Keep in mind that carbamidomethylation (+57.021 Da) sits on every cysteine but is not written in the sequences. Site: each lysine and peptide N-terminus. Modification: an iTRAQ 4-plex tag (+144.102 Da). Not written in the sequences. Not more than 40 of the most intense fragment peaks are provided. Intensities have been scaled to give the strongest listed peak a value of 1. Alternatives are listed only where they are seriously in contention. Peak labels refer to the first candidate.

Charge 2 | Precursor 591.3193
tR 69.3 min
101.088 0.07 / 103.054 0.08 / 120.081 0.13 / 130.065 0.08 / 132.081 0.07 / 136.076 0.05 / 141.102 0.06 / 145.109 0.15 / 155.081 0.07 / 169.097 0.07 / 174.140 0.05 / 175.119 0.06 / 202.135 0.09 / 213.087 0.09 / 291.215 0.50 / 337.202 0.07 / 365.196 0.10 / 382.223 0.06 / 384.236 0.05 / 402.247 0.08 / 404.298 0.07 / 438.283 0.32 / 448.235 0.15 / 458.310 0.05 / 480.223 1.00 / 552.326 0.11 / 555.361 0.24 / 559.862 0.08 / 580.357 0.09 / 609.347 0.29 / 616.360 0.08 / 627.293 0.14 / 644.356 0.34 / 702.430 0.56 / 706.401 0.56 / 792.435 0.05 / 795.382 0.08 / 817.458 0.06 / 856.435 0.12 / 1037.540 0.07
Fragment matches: {"175.119": "y1", "458.310": "y4", "555.361": "y5", "702.430": "y6", "817.458": "y7", "365.196": "b2", "480.223": "b3", "627.293": "b4", "795.382": "b6", "337.202": "a2", "120.081": "Imm-F", "136.076": "Imm-Y", "145.109": "whole tag"}
Possible peptides: {"GYDFPAVLR": "90%"}
Elemental formula: C53[13C]3H84N13[15N]O14 | Error: -10.3 ppm | Intensity explained: 42% | Measured neutral mass: 1180.624 Da | Residues the ladder does not order: G1-Y2, V7-L8

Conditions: This sample is of Homo sapiens origin. Conditions of this sample: material: brain vessel tissue; groups in itraq mix: control and three intracranial aneurysm subgroups (pooled). Digest: trypsin. Fragmentation by HCD; spectra measured on LTQ Orbitrap.